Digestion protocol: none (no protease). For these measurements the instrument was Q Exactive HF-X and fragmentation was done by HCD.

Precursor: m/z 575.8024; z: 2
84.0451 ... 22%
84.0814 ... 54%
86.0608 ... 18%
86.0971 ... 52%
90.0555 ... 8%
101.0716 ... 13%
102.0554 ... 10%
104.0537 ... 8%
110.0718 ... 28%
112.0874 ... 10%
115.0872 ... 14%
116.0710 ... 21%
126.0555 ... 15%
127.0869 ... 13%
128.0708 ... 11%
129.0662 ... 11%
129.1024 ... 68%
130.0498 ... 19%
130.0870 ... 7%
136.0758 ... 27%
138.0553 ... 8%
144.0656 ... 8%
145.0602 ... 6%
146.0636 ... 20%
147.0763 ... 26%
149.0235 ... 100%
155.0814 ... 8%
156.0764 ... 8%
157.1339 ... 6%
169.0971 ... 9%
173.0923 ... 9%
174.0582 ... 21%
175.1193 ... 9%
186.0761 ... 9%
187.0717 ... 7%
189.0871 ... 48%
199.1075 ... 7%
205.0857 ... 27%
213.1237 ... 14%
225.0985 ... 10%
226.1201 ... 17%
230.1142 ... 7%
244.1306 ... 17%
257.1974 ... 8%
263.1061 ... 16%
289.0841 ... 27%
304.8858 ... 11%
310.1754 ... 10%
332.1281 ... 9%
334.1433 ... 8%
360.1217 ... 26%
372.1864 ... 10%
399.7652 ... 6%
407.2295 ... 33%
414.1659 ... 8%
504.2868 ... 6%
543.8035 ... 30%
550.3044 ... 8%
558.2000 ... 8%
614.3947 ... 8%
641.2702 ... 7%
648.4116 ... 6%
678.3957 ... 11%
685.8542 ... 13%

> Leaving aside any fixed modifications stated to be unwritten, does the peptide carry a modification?
Yes. The peptide carries the following: acetylation on the N-terminus and oxidation on M8.

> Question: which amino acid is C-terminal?
Glutamine, written Q.

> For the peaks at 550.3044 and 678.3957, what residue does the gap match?
Gap: 128.0913 | Match: lysine (K) | Residue mass: 128.0950

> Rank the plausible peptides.
- [Acetyl]-MDAIKKKM[Oxidation]Q (99%)

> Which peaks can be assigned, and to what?
mz,ion
147.0763,y1+
550.3044,y4+
678.3957,y5+
174.0582,b1+
289.0841,b2+
360.1217,b3+
129.0662,y1-H2O+
130.0498,y1-NH3+
230.1142,y2-CH4SO+
614.3947,y5-CH4SO+
146.0636,a1+
332.1281,a3+
543.8035,precursor-CH4SO++
84.0451,imm(Q-NH3)
84.0814,imm(K-NH3)
86.0971,imm(L/I)
101.0716,imm(Q)
104.0537,imm(M)

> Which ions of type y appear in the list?
y1, y4 and y5.